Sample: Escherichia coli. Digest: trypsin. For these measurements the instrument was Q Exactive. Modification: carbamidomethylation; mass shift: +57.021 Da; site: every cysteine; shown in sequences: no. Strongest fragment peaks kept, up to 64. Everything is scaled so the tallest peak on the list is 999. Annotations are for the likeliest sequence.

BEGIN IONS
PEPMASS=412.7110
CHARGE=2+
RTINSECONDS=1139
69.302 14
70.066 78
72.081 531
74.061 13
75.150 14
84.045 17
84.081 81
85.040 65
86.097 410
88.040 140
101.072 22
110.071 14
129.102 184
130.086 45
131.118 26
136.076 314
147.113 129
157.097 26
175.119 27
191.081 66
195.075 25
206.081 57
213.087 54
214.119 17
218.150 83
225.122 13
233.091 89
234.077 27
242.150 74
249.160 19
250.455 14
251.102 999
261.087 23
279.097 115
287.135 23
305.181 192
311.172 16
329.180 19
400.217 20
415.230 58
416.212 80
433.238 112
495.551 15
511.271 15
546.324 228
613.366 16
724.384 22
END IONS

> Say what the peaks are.
147.11: y1 +K, 218.15: y2 +A, 305.18: y3 +S, 433.24: y4 +Q, 546.32: y5 +L, 279.10: b2 +DY, 129.10: y1-H2O, 130.09: y1-NH3, 415.23: y4-H2O, 416.21: y4-NH3, 261.09: b2-H2O, 88.04: a1, 251.10: a2, 242.15: int LQ, 287.14: int QSA, 311.17: int LQS-H2O, 329.18: int LQS, 400.22: int LQSA, 84.05: imm(Q-NH3), 84.08: imm(K-NH3), 86.10: imm(L/I), 101.07: imm(Q), 136.08: imm(Y)

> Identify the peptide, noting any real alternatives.
DYLQSAK [almost certain, 99%]

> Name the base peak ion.
m/z 251.102, ion a2, the first 2 residues (DY), charge 1+, minus CO.

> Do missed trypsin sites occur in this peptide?
The peptide contains none.

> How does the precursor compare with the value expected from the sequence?
The calculated value is m/z 412.7111, and the resulting error is -0.2 ppm.